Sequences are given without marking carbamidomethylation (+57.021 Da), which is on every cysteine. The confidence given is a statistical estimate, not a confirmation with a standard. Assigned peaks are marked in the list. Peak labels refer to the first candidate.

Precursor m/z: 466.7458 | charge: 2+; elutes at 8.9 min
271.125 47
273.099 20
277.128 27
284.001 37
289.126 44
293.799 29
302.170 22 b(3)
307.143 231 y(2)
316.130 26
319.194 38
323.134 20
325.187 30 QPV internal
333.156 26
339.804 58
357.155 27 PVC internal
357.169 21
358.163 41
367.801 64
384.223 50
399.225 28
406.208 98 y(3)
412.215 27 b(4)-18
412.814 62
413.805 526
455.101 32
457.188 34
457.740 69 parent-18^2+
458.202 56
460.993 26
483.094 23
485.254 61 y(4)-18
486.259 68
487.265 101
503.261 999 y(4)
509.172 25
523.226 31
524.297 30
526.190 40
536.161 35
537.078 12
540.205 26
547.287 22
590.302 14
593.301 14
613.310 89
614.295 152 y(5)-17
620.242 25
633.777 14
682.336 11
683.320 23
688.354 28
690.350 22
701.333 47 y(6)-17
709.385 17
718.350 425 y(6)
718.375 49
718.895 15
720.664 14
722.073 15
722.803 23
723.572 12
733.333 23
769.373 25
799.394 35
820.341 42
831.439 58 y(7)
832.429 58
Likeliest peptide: TLSQPVCK
Certainty: 99%
Other contenders: none found
Modified residues: only the fixed ones; Molecular formula: C39H69N11O13S; Precursor error: -2.8 ppm; Share of listed intensity explained: 50%; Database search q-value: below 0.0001; From protein: NACHT, LRR and PYD domains-containing protein 9 (NLRP9, Q288C4); Position in protein: 657-664; Species: Bos taurus

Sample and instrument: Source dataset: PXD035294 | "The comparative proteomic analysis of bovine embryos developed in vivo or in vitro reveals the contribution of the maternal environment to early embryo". Biological source: Bos taurus. The study compares the proteome of bovine embryos developed in vivo (recovered from superovulated, inseminated donors) with embryos produced in vitro, to assess the maternal contribution to early development. Pools of 4 grade-1 embryos at five stages (4-6 cell, 8-12 cell, morula, compact morula, blastocyst) were analysed by label-free quantitative nanoLC-MS/MS, with 3-4 pools per origin and stage. Recorded for this sample: material: pool of 4 embryos; time: 8-12 cell stage. Proteolysis was carried out with trypsin. MS used: timsTOF.